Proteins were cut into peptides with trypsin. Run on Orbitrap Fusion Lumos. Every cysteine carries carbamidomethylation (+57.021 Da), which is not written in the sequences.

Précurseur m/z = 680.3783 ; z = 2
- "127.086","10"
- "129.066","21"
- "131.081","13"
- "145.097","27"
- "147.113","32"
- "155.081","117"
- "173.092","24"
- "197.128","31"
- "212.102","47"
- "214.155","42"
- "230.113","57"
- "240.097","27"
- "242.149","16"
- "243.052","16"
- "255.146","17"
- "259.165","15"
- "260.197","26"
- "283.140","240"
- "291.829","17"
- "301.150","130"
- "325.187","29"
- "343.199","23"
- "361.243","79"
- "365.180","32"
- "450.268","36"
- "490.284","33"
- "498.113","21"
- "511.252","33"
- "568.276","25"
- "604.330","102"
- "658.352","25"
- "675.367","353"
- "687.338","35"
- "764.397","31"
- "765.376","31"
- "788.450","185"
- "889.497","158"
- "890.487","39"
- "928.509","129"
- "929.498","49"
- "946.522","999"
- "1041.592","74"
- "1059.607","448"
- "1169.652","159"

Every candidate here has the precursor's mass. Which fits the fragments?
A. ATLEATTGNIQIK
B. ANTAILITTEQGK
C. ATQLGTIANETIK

Chosen: C (ATQLGTIANETIK).

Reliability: very strong
Identified fragments: 946.52 [y9], 1059.61 [y10], 675.37 [y6], 283.14 [b3-H2O], 788.45 [y7], 1169.65 [y11-H2O], 889.50 [y8], 301.15 [b3], 928.51 [y9-H2O], 155.08 [b2-H2O], 604.33 [y5], 361.24 [y3], 1041.59 [y10-H2O], 230.11 [internal TQ], 929.50 [y9-NH3], 212.10 [internal TQ-H2O], 214.16 [internal QL-CO], 490.28 [y4], 147.11 [y1], 325.19 [internal TQL-H2O], 145.10 [a2], 260.20 [y2], 173.09 [b2], 343.20 [internal TQL], 242.15 [internal QL]